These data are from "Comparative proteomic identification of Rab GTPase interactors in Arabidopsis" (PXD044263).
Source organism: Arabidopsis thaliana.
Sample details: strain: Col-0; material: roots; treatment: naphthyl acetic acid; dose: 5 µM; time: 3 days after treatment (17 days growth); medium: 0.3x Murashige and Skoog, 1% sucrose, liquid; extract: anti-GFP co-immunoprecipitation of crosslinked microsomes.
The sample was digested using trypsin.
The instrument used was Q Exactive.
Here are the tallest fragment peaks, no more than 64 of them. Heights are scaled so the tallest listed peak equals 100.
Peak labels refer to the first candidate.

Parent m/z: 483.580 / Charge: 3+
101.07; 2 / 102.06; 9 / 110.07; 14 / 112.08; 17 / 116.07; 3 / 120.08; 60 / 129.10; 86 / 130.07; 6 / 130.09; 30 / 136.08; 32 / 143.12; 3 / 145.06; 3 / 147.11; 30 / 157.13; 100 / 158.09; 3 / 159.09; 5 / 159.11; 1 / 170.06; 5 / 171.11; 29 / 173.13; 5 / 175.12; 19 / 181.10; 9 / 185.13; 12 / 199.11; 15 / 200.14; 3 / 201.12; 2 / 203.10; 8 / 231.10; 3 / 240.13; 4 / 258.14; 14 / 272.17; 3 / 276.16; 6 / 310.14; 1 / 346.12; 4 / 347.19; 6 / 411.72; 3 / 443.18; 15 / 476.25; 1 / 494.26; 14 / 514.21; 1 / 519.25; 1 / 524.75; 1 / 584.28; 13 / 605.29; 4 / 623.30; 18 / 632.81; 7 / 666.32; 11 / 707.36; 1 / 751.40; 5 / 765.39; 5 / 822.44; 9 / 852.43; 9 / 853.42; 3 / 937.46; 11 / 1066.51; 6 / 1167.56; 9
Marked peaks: imm. E (102.06), imm. F (120.08), y(1)-H2O (129.10), y(1)-NH3 (130.09), y(1) (147.11), a(2) (157.13), internal PT-CO (171.11), internal PT-H2O (181.10), b(2) (185.13), internal PT (199.11), internal AK (200.14), internal TE-CO (203.10), internal TE (231.10), y(2)-H2O (258.14), y(2) (276.16), internal TED (346.12), y(3) (347.19), y(7)^2 (411.72), internal PTED (443.18), y(4)-H2O (476.25), y(4) (494.26), internal PTEDA (514.21), y(9)-H2O^2 (524.75), y(10)^2 (584.28), y(5)-H2O (605.29), y(5) (623.30), y(11)^2 (632.81), y(6) (751.40), y(7) (822.44), y(8) (937.46), y(9) (1066.51), y(10) (1167.56)
Suggested sequence: AIPTEDAKEFAEK
Confidence: confident
Lower-ranked matches: nothing close
Molecular formula: C64H101N15O23; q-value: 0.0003; Precursor neutral mass: 1447.718 Da; Residues the ladder does not order: A1-I2